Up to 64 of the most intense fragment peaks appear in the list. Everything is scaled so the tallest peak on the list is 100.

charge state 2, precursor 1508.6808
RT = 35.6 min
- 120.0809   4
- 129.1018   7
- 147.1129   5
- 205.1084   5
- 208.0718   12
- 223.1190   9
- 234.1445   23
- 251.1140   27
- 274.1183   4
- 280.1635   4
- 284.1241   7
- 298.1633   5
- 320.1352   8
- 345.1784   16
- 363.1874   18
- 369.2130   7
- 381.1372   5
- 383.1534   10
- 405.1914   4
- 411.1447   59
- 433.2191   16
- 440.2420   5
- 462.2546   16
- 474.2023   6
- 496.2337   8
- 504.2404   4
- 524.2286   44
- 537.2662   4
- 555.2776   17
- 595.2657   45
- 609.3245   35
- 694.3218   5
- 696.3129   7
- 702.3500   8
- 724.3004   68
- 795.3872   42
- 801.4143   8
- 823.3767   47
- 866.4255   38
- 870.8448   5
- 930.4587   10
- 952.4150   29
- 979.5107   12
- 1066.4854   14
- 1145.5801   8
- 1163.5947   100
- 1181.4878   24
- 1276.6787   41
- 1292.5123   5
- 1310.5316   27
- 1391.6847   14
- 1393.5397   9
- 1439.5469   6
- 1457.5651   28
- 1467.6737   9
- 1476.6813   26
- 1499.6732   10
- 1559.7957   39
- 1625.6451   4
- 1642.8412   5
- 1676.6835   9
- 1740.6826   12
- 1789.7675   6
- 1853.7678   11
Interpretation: [Delta:H(2)C(2)]-SHC[Carbamidomethyl]IAEVENDEM[Oxidation]PADLPSLAADFVESK - highly likely
Modifications: an acetaldehyde adduct on the N-terminus, carbamidomethylation on C3 and oxidation on M12
Theoretical neutral mass: 3015.3478 Da
Intensity explained: 80%
Backbone bonds with an ion: 20 of 26
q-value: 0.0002
Source protein: Albumin (ALB, P02768)
Measured neutral mass: 3015.347 Da
Fragment ions:
imm(F): 120.0809
y1-H2O: 129.1018
y1: 147.1129
a2: 223.1190
y2: 234.1445
b2: 251.1140
PAD internal: 284.1241
y3-H2O: 345.1784
y3: 363.1874
PSLA internal: 369.2130
a3: 383.1534
b3: 411.1447
y4: 462.2546
C[Carbamidomethyl]IAE internal: 474.2023
a4: 496.2337
b4: 524.2286
PSLAAD internal: 555.2776
b5: 595.2657
y5: 609.3245
y7: 795.3872
b7: 823.3767
y8: 866.4255
b15++: 870.8448
b8: 952.4150
y9: 979.5107
y11-H2O: 1145.5801
y11: 1163.5947
b10: 1181.4878
y12: 1276.6787
b11-H2O: 1292.5123
b11: 1310.5316
b12-H2O: 1439.5469
b12: 1457.5651
p-CH4SO++: 1476.6813
p-H2O++: 1499.6732
y15: 1559.7957
b14: 1625.6451
y16-CH4SO: 1642.8412
b15-CH4SO: 1676.6835
b15: 1740.6826
b16-CH4SO: 1789.7675
b16: 1853.7678

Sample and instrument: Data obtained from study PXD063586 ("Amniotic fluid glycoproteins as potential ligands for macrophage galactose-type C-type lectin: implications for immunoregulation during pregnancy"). Sample from Homo sapiens. Sample conditions: material: amniotic fluid. Protease used: trypsin. What were the spectra measured on? Orbitrap Exploris 480.